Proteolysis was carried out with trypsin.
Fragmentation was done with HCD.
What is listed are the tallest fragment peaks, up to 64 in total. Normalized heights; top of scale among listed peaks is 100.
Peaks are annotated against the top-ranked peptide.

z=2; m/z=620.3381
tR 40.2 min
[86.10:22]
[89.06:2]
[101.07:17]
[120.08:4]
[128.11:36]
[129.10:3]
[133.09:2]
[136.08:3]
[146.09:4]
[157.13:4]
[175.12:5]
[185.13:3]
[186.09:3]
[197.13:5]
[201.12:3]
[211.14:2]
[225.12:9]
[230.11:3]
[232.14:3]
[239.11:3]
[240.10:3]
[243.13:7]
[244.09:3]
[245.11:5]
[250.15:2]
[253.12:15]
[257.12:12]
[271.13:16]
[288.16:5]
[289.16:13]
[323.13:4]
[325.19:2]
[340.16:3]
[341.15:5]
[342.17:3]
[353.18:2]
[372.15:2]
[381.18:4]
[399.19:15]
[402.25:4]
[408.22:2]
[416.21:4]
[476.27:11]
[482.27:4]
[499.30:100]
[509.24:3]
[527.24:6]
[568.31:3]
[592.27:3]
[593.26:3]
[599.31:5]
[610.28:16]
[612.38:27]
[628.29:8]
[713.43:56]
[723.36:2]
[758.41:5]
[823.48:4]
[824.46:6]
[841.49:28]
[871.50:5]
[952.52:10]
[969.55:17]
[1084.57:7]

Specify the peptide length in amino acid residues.
11 amino acid residues.

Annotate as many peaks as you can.
imm. L/I 86.10
imm. Q 101.07
a1 128.11
y1 175.12
internal LP 211.14
internal QT 230.11
y2 232.14
a2 243.13
internal DQ 244.09
y5^2 250.15
b2-H2O 253.12
internal QQ 257.12
b2 271.13
y3 289.16
internal PLGG 325.19
internal DQQ 372.15
b3-H2O 381.18
b3 399.19
y4 402.25
y9-H2O^2 476.27
y5-NH3 482.27
y5 499.30
b4-H2O 509.24
b4 527.24
b5-H2O 610.28
y6 612.38
b5 628.29
y7 713.43
b6-H2O 723.36
y8-H2O 823.48
y8-NH3 824.46
y8 841.49
y9-NH3 952.52
y9 969.55
y10 1084.57

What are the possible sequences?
{"[Acetyl]-LDQQTLPLGGR": "very high"}

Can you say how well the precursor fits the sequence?
Calculated m/z 620.3382 implies an error of -0.2 ppm.